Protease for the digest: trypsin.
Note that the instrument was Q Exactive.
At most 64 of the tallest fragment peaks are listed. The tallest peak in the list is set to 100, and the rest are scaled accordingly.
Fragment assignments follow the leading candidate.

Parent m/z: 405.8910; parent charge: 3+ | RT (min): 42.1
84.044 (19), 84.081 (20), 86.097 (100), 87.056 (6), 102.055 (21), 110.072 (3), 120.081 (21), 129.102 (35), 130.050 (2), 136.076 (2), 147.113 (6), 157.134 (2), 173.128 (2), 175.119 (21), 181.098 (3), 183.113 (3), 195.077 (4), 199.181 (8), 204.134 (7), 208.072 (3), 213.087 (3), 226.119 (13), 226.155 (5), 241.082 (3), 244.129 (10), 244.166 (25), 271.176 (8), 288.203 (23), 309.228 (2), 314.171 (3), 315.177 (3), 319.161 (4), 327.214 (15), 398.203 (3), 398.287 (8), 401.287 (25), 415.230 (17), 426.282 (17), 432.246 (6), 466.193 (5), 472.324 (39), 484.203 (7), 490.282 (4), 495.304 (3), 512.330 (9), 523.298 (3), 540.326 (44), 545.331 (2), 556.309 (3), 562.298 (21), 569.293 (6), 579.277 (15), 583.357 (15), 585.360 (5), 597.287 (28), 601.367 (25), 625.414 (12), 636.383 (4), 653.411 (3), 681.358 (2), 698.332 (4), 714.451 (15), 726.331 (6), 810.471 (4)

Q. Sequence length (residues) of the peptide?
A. 10 residues.

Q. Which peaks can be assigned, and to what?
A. y1 at 175.119, y2 at 288.203, y3 at 401.287, y4 at 472.324, y5 at 601.367, y6 at 714.451, y2-NH3 at 271.176, y5-H2O at 583.357, b2-H2O at 241.082, b4-H2O at 484.203, b5-H2O at 597.287, b6-H2O at 726.331, a1 at 102.055, internal DK at 244.129, internal IEA at 314.171, immonium E-H2O at 84.044, immonium K-NH3 at 84.081, immonium L/I at 86.097

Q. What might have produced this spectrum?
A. {"EEDKIEALIR": "almost certain, 99%"}
Apparently also in the isolation window: RLGVNIFGNPK (3+, m/z 405.57): y1 at 147.113, y2 at 244.166, b3 at 327.214, y4 at 415.230, b4 at 426.282, b5 at 540.326, y5 at 562.298, b6 at 653.411